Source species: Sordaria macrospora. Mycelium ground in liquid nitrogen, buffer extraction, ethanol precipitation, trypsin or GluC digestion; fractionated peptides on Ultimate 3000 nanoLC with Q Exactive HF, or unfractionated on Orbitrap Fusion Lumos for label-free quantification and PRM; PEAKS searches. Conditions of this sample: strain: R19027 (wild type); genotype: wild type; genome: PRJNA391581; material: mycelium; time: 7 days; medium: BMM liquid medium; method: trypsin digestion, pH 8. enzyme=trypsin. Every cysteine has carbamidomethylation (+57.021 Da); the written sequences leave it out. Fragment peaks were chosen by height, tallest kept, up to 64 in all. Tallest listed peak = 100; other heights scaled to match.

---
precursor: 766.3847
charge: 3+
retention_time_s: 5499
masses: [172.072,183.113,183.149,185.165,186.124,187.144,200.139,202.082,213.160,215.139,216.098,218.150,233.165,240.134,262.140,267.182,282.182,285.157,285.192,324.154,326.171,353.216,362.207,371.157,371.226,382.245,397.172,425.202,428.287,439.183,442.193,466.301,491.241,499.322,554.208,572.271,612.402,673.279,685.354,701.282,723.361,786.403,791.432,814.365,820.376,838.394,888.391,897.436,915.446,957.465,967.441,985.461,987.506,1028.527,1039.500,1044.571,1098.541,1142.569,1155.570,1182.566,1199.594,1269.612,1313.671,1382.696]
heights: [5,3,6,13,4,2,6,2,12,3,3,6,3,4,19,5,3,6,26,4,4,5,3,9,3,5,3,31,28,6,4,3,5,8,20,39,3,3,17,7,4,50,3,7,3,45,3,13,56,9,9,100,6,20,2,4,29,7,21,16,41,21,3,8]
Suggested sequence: KGVPPEDDFLGNLETLFYDK (99%)
PTMs: none
Calculated monoisotopic mass: 2296.1263 Da
Backbone bonds with an ion: 15 of 19
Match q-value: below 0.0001
Organism: Sordaria macrospora
Residues whose order the peaks leave open: K1-G2, P5-D7, D19-K20
Annotation: 985.461 is b9; 915.446 is y7; 786.403 is y6; 838.394 is b8; 1199.594 is y10; 572.271 is y4; 425.202 is y3; 1098.541 is b10; 285.192 is b3; 1269.612 is b12; 1155.570 is b11; 554.208 is int. PPEDD; 1028.527 is y8; 262.140 is y2; 685.354 is y5; 1182.566 is y10-NH3; 897.436 is y7-H2O; 957.465 is a9; 1382.696 is b13; 701.282 is int. PPEDDF; 1142.569 is y9; 439.183 is int. PPED; 285.157 is int. LGN; 172.072 is int. GN; 382.245 is b4; 267.182 is b3-H2O; 324.154 is int. PPE; 186.124 is b2; 723.361 is b7; 183.113 is b4-NH3++; 820.376 is b8-H2O; 215.139 is int. TL; 362.207 is int. TLF; 187.144 is int. TL-CO